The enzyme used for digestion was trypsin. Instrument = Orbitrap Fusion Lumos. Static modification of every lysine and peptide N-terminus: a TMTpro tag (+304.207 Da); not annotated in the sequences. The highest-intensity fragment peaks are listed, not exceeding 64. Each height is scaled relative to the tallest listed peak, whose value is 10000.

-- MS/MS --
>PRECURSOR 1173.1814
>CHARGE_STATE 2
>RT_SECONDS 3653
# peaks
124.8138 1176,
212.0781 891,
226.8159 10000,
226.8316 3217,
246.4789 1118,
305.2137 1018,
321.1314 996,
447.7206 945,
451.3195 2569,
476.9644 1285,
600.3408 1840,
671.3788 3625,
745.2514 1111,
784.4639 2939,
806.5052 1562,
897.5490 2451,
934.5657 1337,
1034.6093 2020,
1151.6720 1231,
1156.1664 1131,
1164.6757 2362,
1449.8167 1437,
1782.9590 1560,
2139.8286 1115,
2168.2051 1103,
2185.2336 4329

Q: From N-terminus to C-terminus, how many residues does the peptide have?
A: 15 residues long.

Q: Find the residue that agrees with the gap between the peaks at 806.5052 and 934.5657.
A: The gap amounts to 128.0605; the matching residue is glutamine (Q) at residue mass 128.0586.

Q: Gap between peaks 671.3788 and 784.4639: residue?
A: The peaks are 113.0851 apart, matching leucine or isoleucine (L/I) with residue mass 113.0841.

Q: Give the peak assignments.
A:
m/z 305.21: tag ion
m/z 451.32: y1
m/z 600.34: b3
m/z 671.38: b4
m/z 784.46: b5
m/z 806.51: y4
m/z 897.55: b6
m/z 934.57: y5
m/z 1034.61: b7
m/z 1164.68: prec-NH3²⁺

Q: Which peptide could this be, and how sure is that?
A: TGHALLHTLYQQNLK - 99%